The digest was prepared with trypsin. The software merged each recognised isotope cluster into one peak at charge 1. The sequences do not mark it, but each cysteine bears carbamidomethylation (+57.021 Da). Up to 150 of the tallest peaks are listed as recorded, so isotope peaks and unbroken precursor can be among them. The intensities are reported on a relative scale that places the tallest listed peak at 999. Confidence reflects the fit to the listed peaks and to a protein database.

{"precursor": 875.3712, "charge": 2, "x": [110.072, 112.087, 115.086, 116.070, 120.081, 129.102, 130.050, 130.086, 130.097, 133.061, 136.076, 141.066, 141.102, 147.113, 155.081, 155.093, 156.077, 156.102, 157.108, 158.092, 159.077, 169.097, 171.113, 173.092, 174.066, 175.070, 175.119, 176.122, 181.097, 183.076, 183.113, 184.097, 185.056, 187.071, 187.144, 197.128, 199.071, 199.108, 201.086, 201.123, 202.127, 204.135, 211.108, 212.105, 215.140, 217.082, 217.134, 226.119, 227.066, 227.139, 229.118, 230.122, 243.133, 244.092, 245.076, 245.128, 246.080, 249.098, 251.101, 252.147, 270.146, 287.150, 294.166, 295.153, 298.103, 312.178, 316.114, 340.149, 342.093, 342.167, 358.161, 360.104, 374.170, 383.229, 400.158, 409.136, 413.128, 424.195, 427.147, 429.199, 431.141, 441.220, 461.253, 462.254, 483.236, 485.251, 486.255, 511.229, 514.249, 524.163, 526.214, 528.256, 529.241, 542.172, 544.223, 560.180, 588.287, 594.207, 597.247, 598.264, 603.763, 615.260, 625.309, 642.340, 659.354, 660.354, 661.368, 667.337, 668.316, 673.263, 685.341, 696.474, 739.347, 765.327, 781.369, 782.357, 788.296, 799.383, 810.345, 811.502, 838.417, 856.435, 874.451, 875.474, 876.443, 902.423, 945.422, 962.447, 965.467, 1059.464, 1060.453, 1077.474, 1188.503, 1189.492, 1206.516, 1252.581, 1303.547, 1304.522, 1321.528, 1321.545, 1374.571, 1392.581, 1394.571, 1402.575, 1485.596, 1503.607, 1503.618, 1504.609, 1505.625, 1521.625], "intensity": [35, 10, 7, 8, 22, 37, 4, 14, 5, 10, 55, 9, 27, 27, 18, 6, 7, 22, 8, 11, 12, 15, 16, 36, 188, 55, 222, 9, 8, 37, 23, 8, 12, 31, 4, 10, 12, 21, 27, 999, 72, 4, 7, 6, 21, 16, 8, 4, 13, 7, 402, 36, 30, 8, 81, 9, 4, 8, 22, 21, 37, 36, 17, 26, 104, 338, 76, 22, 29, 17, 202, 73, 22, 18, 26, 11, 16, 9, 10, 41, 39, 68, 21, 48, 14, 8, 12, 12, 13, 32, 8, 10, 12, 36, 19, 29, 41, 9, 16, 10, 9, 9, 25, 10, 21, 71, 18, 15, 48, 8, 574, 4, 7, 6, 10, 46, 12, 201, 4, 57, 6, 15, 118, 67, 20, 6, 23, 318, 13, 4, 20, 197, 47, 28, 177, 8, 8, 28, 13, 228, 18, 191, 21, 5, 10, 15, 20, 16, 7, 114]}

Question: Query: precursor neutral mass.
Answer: From (m/z − 1.00728) × 2 we get 1748.728 Da.

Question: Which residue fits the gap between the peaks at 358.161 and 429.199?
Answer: Spacing 71.038 -> alanine (A), residue mass 71.037.

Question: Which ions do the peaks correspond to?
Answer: {"175.119": "y1 +R", "312.178": "y2 +H", "441.220": "y3 +E", "588.287": "y4 +F", "685.341": "y5 +P", "799.383": "y6 +N", "962.447": "y7 +Y", "1077.474": "y8 +D", "1206.516": "y9 +E", "603.763": "y9++", "1321.545": "y10 +D", "1392.581": "y11 +A", "1521.625": "y12 +E", "229.118": "b2 +DI", "358.161": "b3 +E", "429.199": "b4 +A", "544.223": "b5 +D", "673.263": "b6 +E", "788.296": "b7 +D", "157.108": "y1-H2O", "158.092": "y1-NH3", "294.166": "y2-H2O", "295.153": "y2-NH3", "424.195": "y3-NH3", "667.337": "y5-H2O", "668.316": "y5-NH3", "781.369": "y6-H2O", "782.357": "y6-NH3", "945.422": "y7-NH3", "1059.464": "y8-H2O", "1060.453": "y8-NH3", "1188.503": "y9-H2O", "1304.522": "y10-NH3", "1374.571": "y11-H2O", "1503.618": "y12-H2O", "1504.609": "y12-NH3", "211.108": "b2-H2O", "340.149": "b3-H2O", "526.214": "b5-H2O", "201.123": "a2", "159.077": "int(AD-CO)", "173.092": "int(EA-CO)", "183.076": "int(EA-H2O)", "187.071": "int(AD)", "201.086": "int(EA)", "212.105": "int(NP)", "215.140": "int(IE-CO)", "217.082": "int(DE-CO)", "217.134": "int(PF-CO)", "227.066": "int(DE-H2O)", "243.133": "int(IE)", "245.076": "int(DE)", "245.128": "int(PF)", "298.103": "int(EAD-H2O)", "316.114": "int(EAD)", "342.093": "int(DED-H2O)", "360.104": "int(DED)", "374.170": "int(PFE)", "431.141": "int(ADED)", "511.229": "int(PFEH)", "110.072": "imm H", "112.087": "imm R-NH3", "120.081": "imm F", "136.076": "imm Y", "176.122": "y1 isotope", "202.127": "a2 isotope", "230.122": "b2 isotope", "246.080": "int(DE) isotope", "1505.625": "y12-NH3 isotope"}

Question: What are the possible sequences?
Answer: DIEADEDYNPFEHR
Conf.: 0.99
Could also be: n/a

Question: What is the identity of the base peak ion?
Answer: Ion: a2. m/z: 201.123. Corresponds to the first 2 residues (DI), charge 1+, minus CO.

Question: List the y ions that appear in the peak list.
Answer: y1, y2, y3, y4, y5, y6, y7, y8, y9, y10, y11 and y12.

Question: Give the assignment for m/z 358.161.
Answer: The peak at m/z 358.161 is assigned to b3, which represents the first 3 residues (DIE), charge 1+.

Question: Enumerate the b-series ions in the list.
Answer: b2, b3, b4, b5, b6 and b7.